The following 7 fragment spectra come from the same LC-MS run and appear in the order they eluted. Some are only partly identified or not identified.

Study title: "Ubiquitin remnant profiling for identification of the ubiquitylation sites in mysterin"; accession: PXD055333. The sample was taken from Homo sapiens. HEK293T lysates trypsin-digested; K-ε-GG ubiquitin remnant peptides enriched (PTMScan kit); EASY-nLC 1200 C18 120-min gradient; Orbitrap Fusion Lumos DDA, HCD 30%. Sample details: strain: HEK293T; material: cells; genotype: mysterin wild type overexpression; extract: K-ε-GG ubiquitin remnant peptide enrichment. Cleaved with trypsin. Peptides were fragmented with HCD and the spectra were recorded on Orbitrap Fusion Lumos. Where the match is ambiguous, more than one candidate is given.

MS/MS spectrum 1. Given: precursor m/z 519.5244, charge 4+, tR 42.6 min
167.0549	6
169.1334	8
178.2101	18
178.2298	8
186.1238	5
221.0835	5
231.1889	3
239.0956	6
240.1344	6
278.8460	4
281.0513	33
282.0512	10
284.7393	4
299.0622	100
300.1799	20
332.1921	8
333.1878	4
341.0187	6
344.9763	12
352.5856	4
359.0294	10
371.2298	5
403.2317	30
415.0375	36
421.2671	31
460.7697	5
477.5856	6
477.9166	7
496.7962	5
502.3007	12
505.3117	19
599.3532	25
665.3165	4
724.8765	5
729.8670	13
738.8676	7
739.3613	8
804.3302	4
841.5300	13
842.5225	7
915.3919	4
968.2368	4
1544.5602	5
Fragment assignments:
ion	m/z
y_3	332.1921
y_4	403.2317
y_5	502.3007
y_6	599.3532
y_6 2+	300.1799
b_3	371.2298
b_12 2+	738.8676
b_2-H2O	240.1344
b_12-H2O 2+	729.8670
Likeliest peptide: EKIESEKGK[GG]DAFPVAGQK [tentative, 45%] / EKIESEK[GG]GKDAFPVAGQK [tentative, 40%]
These differ only in where the modification sits.
From protein: UV excision repair protein RAD23 homolog B (RAD23B, P54727)
Species: Homo sapiens

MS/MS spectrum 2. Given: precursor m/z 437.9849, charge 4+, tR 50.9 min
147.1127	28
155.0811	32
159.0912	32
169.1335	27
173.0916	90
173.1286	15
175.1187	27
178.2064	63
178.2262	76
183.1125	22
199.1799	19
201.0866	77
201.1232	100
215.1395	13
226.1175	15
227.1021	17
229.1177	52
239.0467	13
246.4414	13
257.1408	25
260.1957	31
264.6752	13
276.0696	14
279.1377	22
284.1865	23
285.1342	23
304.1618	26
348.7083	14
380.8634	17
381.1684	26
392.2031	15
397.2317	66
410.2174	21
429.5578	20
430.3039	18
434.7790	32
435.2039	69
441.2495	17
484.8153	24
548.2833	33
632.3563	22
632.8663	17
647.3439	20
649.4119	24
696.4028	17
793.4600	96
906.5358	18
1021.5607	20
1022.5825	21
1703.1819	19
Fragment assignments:
ion	m/z
y_1	147.1127
y_2	260.1957
y_4	430.3039
y_5 2+	284.1865
y_6	696.4028
y_6 2+	348.7083
y_7	793.4600
y_7 2+	397.2317
y_8	906.5358
y_9	1021.5607
y_10 2+	632.3563
b_2	201.0866
a_2	173.0916
Likeliest peptide: AEVEGK[GG]DLPEHAVLK [firm, 99%]
PTMs: a diglycine remnant of ubiquitin on K6
Intensity explained: 33%
From protein: Heterogeneous nuclear ribonucleoprotein U (HNRNPU, Q00839)
Species: Homo sapiens

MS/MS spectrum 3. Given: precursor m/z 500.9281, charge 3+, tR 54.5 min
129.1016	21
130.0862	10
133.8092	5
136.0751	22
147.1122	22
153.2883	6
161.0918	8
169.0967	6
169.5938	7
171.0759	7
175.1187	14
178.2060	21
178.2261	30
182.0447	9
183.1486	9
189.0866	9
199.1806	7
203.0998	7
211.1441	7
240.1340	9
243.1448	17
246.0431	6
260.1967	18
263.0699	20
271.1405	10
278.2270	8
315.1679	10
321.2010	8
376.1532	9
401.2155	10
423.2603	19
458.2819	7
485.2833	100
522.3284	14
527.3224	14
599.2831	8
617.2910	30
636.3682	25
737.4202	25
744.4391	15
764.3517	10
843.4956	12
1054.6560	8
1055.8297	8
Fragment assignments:
ion	m/z
y_1	147.1122
y_2	260.1967
y_3	423.2603
y_4	522.3284
y_5	636.3682
y_6	737.4202
b_3	401.2155
b_5	617.2910
b_6	764.3517
y_1-H2O	129.1016
y_1-NH3	130.0862
b_5-H2O	599.2831
int(TNV)	315.1679
imm. Y	136.0751
Likeliest peptide: SK[GG]ASEFTNVYIK [firm, 99%]
PTMs: a diglycine remnant of ubiquitin on K2
Intensity explained: 38%
From protein: Polyadenylate-binding protein 4-like (PABPC4L, P0CB38)
Species: Homo sapiens

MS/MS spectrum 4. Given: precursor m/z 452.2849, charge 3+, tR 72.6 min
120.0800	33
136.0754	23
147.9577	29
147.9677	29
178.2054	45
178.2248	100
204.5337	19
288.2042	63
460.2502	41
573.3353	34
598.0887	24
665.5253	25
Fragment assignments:
ion	m/z
y_2	288.2042
y_4	460.2502
y_5	573.3353
Likeliest peptide: LSK[GG]LIILGDIR [good, 90%]
PTMs: a diglycine remnant of ubiquitin on K3
Intensity explained: 30%
From protein: DNA helicase B (HELB, Q8NG08)
Species: Homo sapiens

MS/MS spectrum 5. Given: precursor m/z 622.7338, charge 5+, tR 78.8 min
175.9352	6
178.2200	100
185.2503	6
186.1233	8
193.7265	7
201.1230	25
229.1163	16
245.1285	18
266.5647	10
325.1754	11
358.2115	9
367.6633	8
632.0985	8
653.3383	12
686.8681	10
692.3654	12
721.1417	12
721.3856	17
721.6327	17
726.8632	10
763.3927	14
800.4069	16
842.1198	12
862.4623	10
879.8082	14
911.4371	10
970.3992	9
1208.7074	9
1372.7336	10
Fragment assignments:
ion	m/z
y_6	692.3654
y_7	763.3927
y_8	862.4623
y_12	1372.7336
y_12 2+	686.8681
y_22 3+	842.1198
y_23 3+	879.8082
b_2	229.1163
a_2	201.1230
int(PFL)	358.2115
Likeliest peptide: VEPFLPGHYEVLDLKPNGK[GG]VASVEMVK [good, 90%]
PTMs: a diglycine remnant of ubiquitin on K19
Intensity explained: 31%
From protein: Asparagine synthetase [glutamine-hydrolyzing] (ASNS, P08243)
Species: Homo sapiens

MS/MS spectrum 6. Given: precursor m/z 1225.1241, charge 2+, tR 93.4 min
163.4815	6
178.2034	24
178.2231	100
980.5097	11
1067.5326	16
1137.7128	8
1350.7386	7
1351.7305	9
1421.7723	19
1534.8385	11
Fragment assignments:
ion	m/z
y_8	980.5097
y_9	1067.5326
y_12	1350.7386
y_13	1421.7723
y_14	1534.8385
y_12 M+1	1351.7305
Likeliest peptide: NNWEK[GG]EIAAVISPELEHLDK [good, 90%]
PTMs: a diglycine remnant of ubiquitin on K5
Intensity explained: 34%
From protein: E3 ubiquitin-protein ligase RNF213 (RNF213, Q63HN8)
Species: Homo sapiens

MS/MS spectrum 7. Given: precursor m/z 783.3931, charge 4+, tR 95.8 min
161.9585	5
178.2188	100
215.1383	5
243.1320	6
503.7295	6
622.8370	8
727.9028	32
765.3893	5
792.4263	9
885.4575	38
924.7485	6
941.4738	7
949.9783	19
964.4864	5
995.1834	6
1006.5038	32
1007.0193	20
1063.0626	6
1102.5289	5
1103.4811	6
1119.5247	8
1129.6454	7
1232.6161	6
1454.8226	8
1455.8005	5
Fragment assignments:
ion	m/z
y_8	1129.6454
y_9 2+	622.8370
y_11 2+	727.9028
y_12 2+	792.4263
y_14 2+	885.4575
y_15 2+	949.9783
y_17 2+	1063.0626
b_9	1119.5247
b_10	1232.6161
y_15-NH3 2+	941.4738
Likeliest peptide: VGEYWWNAILEGEEPIDIDKINK[GG]ER [tentative, 50%] / VGEYWWNAILEGEEPIDIDK[GG]INKER [tentative, 40%]
These differ only in where the modification sits.
From protein: NudC domain-containing protein 3 (NUDCD3, Q8IVD9)
Species: Homo sapiens